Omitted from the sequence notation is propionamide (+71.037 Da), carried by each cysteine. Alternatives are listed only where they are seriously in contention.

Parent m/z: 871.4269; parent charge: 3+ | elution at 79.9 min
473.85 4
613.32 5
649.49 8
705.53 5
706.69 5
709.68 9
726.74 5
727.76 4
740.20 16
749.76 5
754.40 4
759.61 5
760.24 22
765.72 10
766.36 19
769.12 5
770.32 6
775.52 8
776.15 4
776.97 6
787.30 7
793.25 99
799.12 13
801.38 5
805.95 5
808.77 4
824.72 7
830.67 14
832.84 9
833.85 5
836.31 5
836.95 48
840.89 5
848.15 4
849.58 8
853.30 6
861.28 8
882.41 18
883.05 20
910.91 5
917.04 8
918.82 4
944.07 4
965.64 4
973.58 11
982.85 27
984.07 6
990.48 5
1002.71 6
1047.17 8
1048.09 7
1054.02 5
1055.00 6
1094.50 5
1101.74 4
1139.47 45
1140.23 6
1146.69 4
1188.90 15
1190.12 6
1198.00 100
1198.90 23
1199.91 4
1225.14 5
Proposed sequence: HVGDLGNVTADKDGVADVSIEDSVIS [75%]
Measured neutral mass: 2611.259 Da
What each peak is: 649.49 y(6), 849.58 y(8), 910.91 y(18) 2+, 740.20 b(15) 2+, 775.52 b(16) 2+, 832.84 b(17) 2+, 882.41 b(18) 2+, 982.85 b(20) 2+, 1047.17 b(21) 2+, 1198.00 b(24) 2+, 917.04 b(19)-H2O 2+, 973.58 b(20)-H2O 2+, 1139.47 b(23)-H2O 2+ or b(23)-NH3 2+, 1188.90 y(24) 2+ or b(24)-H2O 2+

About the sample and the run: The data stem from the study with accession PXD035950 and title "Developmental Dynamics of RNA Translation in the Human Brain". The specimen is from Homo sapiens. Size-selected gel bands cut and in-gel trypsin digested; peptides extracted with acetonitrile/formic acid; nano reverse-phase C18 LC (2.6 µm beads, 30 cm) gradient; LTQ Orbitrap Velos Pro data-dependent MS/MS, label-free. The sample: material: neurons. The protein sample was treated with trypsin for digestion. Mass spectrometer LTQ Orbitrap Velos, fragmentation CID. Fragment m/z values are accurate only to about 0.5.